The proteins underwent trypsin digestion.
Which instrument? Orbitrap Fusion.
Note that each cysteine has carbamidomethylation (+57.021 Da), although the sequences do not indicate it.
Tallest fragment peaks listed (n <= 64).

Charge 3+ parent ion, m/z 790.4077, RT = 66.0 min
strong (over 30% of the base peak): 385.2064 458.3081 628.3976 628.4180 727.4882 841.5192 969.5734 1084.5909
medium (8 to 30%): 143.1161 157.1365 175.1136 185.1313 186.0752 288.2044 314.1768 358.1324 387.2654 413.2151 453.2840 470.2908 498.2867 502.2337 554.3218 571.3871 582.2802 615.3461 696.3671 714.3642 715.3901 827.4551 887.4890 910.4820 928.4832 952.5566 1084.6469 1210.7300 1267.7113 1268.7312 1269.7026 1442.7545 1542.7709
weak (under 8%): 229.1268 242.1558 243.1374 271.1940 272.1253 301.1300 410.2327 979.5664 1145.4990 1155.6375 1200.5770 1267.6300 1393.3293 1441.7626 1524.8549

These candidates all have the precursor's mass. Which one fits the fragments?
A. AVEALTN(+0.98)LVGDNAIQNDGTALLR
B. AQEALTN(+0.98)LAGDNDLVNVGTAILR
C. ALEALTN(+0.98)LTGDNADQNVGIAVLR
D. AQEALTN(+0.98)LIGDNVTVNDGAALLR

Answer C: ALEALTN(+0.98)LTGDNADQNVGIAVLR. b and y ions matched to peaks: 1 for A, 1 for B, 20 for C and 1 for D.

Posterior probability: 95%
Marked peaks: 628.42 (y6); 841.52 (y8); 727.49 (y7); 969.57 (y9); 1084.59 (y10); 385.21 (b4); 458.31 (y4); 185.13 (b2); 952.56 (y9-NH3); 314.18 (b3); 571.39 (y5); 1542.77 (y15); 288.20 (y2); 498.29 (b5); 827.46 (b8); 910.48 (b9-H2O); 157.14 (a2); 358.13 (DQN internal); 387.27 (y3); 928.48 (b9); 1269.70 (y12); 696.37 (b7-H2O); 714.36 (b7); 1155.64 (y11); 1267.63 (b13-H2O); 1441.76 (y14)